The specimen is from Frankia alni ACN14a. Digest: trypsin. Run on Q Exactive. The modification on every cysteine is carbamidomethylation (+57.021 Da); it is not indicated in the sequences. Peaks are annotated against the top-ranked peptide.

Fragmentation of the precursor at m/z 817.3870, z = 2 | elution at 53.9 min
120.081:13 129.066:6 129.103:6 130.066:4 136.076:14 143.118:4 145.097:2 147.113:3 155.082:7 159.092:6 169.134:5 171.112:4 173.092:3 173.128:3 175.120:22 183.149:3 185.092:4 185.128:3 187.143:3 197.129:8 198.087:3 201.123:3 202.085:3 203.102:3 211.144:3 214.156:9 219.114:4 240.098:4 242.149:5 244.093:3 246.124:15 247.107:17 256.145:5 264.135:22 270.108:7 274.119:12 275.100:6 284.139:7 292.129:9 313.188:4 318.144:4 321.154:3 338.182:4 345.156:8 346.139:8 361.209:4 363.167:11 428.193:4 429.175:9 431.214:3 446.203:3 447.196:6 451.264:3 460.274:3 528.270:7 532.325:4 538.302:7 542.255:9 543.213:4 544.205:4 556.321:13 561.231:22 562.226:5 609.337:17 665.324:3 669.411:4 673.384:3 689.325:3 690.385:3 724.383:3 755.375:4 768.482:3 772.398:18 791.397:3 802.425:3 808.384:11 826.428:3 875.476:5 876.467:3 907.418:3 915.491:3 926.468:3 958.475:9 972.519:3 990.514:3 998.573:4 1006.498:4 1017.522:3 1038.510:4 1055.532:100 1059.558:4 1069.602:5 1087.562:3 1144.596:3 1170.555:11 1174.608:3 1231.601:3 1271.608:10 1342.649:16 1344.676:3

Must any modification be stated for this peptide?
No, none.

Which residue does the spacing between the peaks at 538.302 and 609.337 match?
Measured gap 71.035 versus residue mass 71.037: a match to alanine (A).

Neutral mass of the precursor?
Evaluating 2 × (m/z − 1.00728) gives 1632.759 Da.

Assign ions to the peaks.
175.120	y(1)
338.182	y(2)
451.264	y(3)
538.302	y(4)
609.337	y(5)
772.398	y(6)
958.475	y(7)
1055.532	y(8)
528.270	y(8)²⁺
1170.555	y(9)
1271.608	y(10)
1342.649	y(11)
292.129	b(2)
363.167	b(3)
321.154	y(2)-NH3
755.375	y(6)-NH3
1038.510	y(8)-NH3
274.119	b(2)-H2O
275.100	b(2)-NH3
345.156	b(3)-H2O
346.139	b(3)-NH3
446.203	b(4)-H2O
561.231	b(5)-H2O
264.135	a(2)
808.384	precursor-H2O²⁺
145.097	int AT-CO
155.082	int AT-H2O
173.092	int AT
173.128	int SL-CO
201.123	int SL
256.145	int PW-CO
284.139	int PW
562.226	int DPWY
136.076	imm Y
159.092	imm W

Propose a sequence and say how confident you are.
QYATDPWYASLYR, 99%
Apparently also in the isolation window: EGHDLIGANVVLSGPDGQGTPFIR, 3+, precursor 817.09. Ions: y(4) 532.325, b(6) 665.324, y(8) 875.476, b(10) 1006.498, y(12) 1231.601